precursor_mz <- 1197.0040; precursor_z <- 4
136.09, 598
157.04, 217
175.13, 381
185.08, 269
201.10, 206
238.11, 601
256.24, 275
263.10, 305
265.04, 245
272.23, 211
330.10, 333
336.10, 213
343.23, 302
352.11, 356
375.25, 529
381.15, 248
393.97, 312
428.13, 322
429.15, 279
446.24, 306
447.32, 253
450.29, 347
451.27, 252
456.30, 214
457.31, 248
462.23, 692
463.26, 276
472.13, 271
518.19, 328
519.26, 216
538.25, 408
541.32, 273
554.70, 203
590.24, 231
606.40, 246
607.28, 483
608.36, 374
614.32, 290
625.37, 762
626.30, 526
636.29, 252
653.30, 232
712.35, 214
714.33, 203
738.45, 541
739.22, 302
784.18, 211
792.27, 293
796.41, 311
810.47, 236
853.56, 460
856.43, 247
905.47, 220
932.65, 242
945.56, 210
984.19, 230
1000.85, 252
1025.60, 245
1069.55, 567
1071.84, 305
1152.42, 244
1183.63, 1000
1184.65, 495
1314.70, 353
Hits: no peptide assigned

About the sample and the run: Source organism: Mus musculus. For these measurements the instrument was Orbitrap Fusion Lumos. Expect fragment mass errors of up to 0.5 m/z.